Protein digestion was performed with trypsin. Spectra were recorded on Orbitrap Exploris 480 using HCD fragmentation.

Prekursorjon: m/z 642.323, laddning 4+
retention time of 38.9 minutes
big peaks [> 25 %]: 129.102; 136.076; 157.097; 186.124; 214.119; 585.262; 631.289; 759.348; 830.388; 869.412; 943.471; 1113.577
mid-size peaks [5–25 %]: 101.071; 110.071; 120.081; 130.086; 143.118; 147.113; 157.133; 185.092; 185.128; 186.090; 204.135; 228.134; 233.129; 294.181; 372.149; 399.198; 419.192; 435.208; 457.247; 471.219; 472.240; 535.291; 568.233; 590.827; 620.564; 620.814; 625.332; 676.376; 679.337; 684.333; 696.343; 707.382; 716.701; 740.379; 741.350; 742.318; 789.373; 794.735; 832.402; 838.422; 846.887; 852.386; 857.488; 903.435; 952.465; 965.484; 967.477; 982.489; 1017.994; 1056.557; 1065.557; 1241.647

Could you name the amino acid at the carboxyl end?
Lysine [K].

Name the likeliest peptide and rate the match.
SPYAITKLDGEYYLNMFRAEGK
Assignment confidence: very high

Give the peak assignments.
- imm(F), 120.081
- y1-H2O, 129.102
- y1-NH3, 130.086
- imm(Y), 136.076
- y1, 147.113
- a2, 157.097
- b2, 185.092
- y2-H2O, 186.124
- y2, 204.135
- b4, 419.192
- y21^4, 620.564
- y21^4+i, 620.814
- y11^2, 696.343
- y6, 707.382
- y18^3, 716.701
- y19^3, 740.379
- y13^2, 789.373
- y20^3, 794.735
- y7, 838.422
- y14^2, 846.887
- b8-NH3, 857.488
- y15^2, 903.435
- y8, 952.465
- y16^2, 967.477
- y17^2, 1017.994
- y9, 1065.557